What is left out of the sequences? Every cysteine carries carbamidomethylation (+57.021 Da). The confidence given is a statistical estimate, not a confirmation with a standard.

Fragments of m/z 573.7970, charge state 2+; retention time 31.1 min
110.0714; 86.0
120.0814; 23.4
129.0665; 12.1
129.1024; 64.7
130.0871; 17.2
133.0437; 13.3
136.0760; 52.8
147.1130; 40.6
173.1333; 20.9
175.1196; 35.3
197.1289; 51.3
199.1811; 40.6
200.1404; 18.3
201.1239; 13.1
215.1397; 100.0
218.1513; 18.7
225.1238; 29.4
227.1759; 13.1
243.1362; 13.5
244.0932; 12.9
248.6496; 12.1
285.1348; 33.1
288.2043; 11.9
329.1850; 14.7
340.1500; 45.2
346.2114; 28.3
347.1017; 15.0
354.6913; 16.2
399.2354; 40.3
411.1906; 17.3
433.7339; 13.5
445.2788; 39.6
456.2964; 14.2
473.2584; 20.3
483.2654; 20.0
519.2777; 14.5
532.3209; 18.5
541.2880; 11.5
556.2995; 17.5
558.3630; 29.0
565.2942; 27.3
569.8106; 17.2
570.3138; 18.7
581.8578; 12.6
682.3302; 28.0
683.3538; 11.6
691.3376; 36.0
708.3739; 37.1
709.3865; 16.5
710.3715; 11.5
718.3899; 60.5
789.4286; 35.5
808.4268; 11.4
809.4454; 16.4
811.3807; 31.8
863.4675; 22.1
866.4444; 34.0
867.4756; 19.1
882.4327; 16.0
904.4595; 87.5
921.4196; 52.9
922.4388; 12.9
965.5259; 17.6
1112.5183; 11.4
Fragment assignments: y1 +K = 147.1130, y2 +A = 218.1513, y3 +Q = 346.2114, y4 +V = 445.2788, y5 +I = 558.3630, y6 +C = 718.3899, y7 +A = 789.4286, y8 +D = 904.4595, b2 +EI = 243.1362, y1-18 = 129.1024, y1-17 = 130.0871, y2-18 = 200.1404, y2-17 = 201.1239, y3-17 = 329.1850, b2-18 = 225.1238, b3-18 = 340.1500, b4-18 = 411.1906, a2 = 215.1397, int DAC = 347.1017, C(cam) immonium = 133.0437
Shortlist:
1. EIDACIVQAK (99%)
Modifications: only the fixed ones; Molecular formula: C48H83N13O17S; Error: +3.8 ppm; Cleavages seen: 8 of 9; Protein's organism: Mus musculus; Neutral mass: 1145.579 Da

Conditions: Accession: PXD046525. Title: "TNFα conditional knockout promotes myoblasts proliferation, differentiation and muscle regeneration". The biological source of the sample is Mus musculus. Sample conditions: material: primary myoblasts; genotype: floxed control (Tnf flox); time: 2 days differentiation; extract: nuclear protein fraction. Proteins were proteolysed with trypsin. Data were collected with HCD fragmentation on Orbitrap Exploris 480.